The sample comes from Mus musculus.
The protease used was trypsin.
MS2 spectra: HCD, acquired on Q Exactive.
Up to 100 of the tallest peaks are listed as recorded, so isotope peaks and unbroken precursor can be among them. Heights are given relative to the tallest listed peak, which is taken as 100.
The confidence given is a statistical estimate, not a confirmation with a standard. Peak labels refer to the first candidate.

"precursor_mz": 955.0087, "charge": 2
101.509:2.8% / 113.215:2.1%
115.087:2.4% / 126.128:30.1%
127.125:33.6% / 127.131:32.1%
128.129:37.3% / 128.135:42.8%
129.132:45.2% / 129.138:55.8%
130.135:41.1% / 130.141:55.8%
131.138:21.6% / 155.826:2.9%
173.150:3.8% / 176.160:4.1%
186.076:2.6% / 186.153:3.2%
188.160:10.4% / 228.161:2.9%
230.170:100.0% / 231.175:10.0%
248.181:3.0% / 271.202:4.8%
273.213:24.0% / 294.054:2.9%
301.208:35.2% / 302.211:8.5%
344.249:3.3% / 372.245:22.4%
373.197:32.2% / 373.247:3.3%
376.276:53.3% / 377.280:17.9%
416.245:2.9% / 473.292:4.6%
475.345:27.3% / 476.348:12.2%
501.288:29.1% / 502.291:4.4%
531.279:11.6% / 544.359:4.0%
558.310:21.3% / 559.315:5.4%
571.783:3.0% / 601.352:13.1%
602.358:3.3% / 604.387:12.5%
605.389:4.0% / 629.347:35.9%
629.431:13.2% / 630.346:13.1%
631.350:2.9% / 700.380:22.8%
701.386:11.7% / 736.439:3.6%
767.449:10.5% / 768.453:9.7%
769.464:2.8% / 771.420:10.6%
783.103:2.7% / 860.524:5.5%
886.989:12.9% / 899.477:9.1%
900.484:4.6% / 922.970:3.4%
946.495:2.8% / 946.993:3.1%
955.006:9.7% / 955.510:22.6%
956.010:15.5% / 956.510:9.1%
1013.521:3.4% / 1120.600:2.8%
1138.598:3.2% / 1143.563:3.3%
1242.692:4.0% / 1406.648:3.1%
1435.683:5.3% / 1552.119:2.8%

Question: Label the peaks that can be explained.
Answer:
m/z 126.128: reporter ion
m/z 127.125: reporter ion
m/z 127.131: reporter ion
m/z 128.129: reporter ion
m/z 128.135: reporter ion
m/z 129.132: reporter ion
m/z 129.138: reporter ion
m/z 130.135: reporter ion
m/z 130.141: reporter ion
m/z 131.138: reporter ion
m/z 230.170: cleaved tag
m/z 231.175: cleaved tag 13C
m/z 273.213: a1
m/z 301.208: b1
m/z 302.211: b1 13C
m/z 344.249: a2
m/z 372.245: b2
m/z 373.247: b2 13C
m/z 376.276: y1
m/z 377.280: y1 13C
m/z 473.292: a3
m/z 475.345: y2
m/z 476.348: y2 13C
m/z 501.288: b3
m/z 502.291: b3 13C
m/z 558.310: b4
m/z 559.315: b4 13C
m/z 601.352: a5
m/z 602.358: a5 13C
m/z 604.387: y3
m/z 605.389: y3 13C
m/z 629.347: b5
m/z 630.346: b5 13C
m/z 631.350: b5 13C2
m/z 700.380: b6
m/z 701.386: b6 13C
m/z 767.449: y4
m/z 768.453: y4 13C
m/z 771.420: b7
m/z 899.477: b8
m/z 900.484: b8 13C
m/z 946.495: precursor-17^2
m/z 946.993: precursor-17^2 13C
m/z 955.006: precursor^2
m/z 1013.521: b9
m/z 1138.598: y7

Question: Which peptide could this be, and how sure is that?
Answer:
- [TMT6plex]-AAEGAAAQNEYEVK[TMT6plex] | almost certain

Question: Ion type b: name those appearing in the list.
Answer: b1, b2, b3, b4, b5, b6, b7, b8 and b9.